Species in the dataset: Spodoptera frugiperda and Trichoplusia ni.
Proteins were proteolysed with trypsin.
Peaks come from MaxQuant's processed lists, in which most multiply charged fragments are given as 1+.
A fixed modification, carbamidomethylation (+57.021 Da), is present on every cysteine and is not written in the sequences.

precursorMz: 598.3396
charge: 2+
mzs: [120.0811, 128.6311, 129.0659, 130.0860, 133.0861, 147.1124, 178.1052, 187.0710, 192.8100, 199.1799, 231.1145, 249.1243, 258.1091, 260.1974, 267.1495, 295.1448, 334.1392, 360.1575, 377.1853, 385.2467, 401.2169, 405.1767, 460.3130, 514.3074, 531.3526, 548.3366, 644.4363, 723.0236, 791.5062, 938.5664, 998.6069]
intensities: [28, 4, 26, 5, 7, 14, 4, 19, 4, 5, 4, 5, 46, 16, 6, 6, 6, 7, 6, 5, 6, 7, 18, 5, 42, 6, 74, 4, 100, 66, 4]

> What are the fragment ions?
immonium F 120.0811; b2 129.0659; y1-NH3 130.0860; y1 147.1124; internal-GE 187.0710; b3 258.1091; y2 260.1974; internal-FF-CO 267.1495; internal-FF 295.1448; internal-GEF 334.1392; a4 377.1853; internal-IASL 385.2467; b4 405.1767; y4 460.3130; y5 531.3526; y6 644.4363; y7 791.5062; y8 938.5664

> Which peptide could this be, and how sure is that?
AGEFFIASLLK
ID confidence: 0.99

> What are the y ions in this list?
y1, y2, y4, y5, y6, y7 and y8.